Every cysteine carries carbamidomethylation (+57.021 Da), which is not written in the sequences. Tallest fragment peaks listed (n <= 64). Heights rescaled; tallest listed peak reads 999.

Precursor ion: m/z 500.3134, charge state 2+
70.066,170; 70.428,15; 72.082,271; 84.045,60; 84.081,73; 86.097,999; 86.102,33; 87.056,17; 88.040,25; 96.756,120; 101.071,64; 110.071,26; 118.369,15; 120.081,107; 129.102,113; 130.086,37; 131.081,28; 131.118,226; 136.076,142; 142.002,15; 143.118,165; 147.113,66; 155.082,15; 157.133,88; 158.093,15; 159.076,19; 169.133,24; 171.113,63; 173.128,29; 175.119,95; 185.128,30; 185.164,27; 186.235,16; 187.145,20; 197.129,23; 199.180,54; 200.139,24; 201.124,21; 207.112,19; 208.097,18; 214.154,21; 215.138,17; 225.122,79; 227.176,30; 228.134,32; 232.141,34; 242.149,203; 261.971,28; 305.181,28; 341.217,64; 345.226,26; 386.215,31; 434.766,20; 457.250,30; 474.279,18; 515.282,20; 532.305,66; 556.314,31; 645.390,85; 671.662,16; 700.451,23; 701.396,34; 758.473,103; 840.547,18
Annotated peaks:
84.045 → immonium Q-NH3
84.081 → immonium K-NH3
86.097 → immonium L/I
87.056 → immonium N
101.071 → immonium Q
129.102 → y1-H2O
130.086 → y1-NH3
147.113 → y1
201.124 → y4-NH3²⁺
214.154 → a2
225.122 → b2-NH3
242.149 → b2
305.181 → y3
341.217 → internal-IIN
434.766 → y8-H2O²⁺
515.282 → y5-NH3
532.305 → y5
645.390 → y6
758.473 → y7
Candidate: LQIINLASK (prob. 0.99)
Modifications: none
Calculated monoisotopic mass: 998.6124 Da
Mass error: -0.2 ppm
Intensity explained: 48%
Bonds covered: 5 of 8
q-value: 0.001
Stretches of unproven order: L1-Q2, N5-L6, A7-S8

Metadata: This sample is of Trichoplax sp. H2 origin. Conditions of this sample: material: whole animals. The protease here was trypsin. Peptides were fragmented with HCD and the spectra were recorded on Q Exactive.